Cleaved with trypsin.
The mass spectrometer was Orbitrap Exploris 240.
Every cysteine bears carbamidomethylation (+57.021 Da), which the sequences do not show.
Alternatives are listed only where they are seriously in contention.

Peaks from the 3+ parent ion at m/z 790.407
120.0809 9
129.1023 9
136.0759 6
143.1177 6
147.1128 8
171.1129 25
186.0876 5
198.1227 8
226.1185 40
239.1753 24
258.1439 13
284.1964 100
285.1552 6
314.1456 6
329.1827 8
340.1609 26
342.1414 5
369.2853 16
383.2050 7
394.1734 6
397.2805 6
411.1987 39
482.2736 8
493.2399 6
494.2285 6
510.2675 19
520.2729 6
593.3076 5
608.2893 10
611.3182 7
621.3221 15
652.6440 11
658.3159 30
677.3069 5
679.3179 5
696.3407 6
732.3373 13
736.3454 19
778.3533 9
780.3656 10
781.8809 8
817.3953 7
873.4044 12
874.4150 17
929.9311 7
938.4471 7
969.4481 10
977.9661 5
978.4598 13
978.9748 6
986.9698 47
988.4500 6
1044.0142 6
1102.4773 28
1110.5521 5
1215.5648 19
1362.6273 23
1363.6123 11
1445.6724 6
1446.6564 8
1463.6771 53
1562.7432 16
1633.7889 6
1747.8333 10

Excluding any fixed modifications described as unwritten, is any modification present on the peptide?
No reportable modification.

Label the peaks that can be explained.
y1 +K at 147.1128, y5 at 520.2729, y6 +T at 621.3221, y7 +D at 736.3454, y8 +H at 873.4044, y9²⁺ +N at 494.2285, y10 +D at 1102.4773, y11 +I at 1215.5648, y11²⁺ at 608.2893, y12 +F at 1362.6273, y13 +T at 1463.6771, y13²⁺ at 732.3373, y14 +V at 1562.7432, y14²⁺ at 781.8809, y15 +A at 1633.7889, y15²⁺ at 817.3953, y16 +N at 1747.8333, y16²⁺ at 874.4150, y17²⁺ +Q at 938.4471, y18²⁺ +P at 986.9698, b2 +IG at 171.1129, b3 +I at 284.1964, b4 +L at 397.2805, y1-H2O at 129.1023, y2-NH3 at 258.1439, y9-H2O at 969.4481, y13-H2O at 1445.6724, y13-NH3 at 1446.6564, y17-NH3²⁺ at 929.9311, y18-H2O²⁺ at 977.9661, y18-NH3²⁺ at 978.4598, a2 at 143.1177, a4 at 369.2853, internal NA at 186.0876, internal PQ-CO at 198.1227, internal PQ at 226.1185, internal NAV at 285.1552, internal QNA at 314.1456, internal PQN at 340.1609, internal PQNA at 411.1987, internal PQNAV at 510.2675, internal PQNAVT at 611.3182, imm. F at 120.0809

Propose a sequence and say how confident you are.
#1 IGILPQNAVTFIDNHDTGSTQK (0.99)